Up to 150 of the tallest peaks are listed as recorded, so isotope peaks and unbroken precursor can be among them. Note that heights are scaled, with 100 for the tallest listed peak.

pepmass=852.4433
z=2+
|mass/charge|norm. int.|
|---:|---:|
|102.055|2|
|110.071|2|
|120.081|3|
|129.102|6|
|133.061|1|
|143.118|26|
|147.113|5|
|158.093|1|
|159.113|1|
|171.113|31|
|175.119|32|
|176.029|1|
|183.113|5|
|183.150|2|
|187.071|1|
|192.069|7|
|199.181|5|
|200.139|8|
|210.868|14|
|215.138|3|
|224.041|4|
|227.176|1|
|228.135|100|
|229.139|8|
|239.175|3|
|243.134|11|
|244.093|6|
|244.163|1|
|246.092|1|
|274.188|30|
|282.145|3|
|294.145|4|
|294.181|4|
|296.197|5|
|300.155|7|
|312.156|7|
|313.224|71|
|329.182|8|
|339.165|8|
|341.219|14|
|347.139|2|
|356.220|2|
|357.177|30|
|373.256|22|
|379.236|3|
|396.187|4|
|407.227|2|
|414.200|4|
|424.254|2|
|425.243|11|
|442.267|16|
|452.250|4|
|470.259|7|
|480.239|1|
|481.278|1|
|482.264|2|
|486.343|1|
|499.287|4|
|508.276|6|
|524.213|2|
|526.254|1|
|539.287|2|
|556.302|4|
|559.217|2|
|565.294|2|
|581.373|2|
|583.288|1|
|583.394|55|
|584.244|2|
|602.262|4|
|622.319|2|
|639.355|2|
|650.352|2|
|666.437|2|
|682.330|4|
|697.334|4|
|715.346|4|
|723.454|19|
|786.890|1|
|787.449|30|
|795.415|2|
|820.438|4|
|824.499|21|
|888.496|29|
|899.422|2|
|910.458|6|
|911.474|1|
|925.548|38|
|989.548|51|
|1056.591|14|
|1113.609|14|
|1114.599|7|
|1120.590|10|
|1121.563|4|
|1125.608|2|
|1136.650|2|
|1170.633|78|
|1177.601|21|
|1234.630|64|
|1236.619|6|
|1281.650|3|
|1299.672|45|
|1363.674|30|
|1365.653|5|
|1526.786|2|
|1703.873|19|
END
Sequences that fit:
- LGGLEGGMTTGM[Oxidation]PIVVR, high, 99%
PTMs: oxidation on M12
Elemental formula: C72H126N20O23S2
Calculated monoisotopic mass: 1702.8746 Da
Precursor mass error: -1.5 ppm
Bond coverage: 14 of 16
Protein: Chorismate synthase (aroC, P31104)
Protein positions: 293-309
Species: Bacillus subtilis
Neutral mass: 1702.872 Da
Order not fixed by the main ion series: L1-G2, G11-M12
Peak annotations:
175.119 y(1)
274.188 y(2)
373.256 y(3)
486.343 y(4)
583.394 y(5)
787.449 y(7)
888.496 y(8)
989.548 y(9)
1120.590 y(10)
1177.601 y(11)
1234.630 y(12)
1363.674 y(13)
171.113 b(2)
228.135 b(3)
341.219 b(4)
470.259 b(5)
715.346 b(8)
158.093 y(1)-NH3
723.454 y(7)-CH4SO
824.499 y(8)-CH4SO
925.548 y(9)-CH4SO
1056.591 y(10)-CH4SO
1113.609 y(11)-CH4SO
1170.633 y(12)-CH4SO
1299.672 y(13)-CH4SO
452.250 b(5)-H2O
697.334 b(8)-H2O
899.422 b(10)-H2O
143.118 a(2)
200.139 a(3)
313.224 a(4)
442.267 a(5)
1703.873 parent
187.071 internal EG
215.138 internal LE-CO
243.134 internal LE
244.093 internal EGG
246.092 internal GGM
282.145 internal GLE-H2O
300.155 internal GLE
347.139 internal GGMT
357.177 internal GGLE
102.055 imm E
229.139 b(3) 13C

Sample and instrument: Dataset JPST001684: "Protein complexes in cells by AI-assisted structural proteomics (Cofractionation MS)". The sample was sourced from Bacillus subtilis subsp. subtilis str. 168. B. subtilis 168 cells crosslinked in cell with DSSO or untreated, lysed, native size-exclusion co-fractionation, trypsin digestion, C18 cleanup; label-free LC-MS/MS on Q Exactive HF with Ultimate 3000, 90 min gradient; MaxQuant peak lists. The sample: strain: 168. Digestion enzyme: trypsin.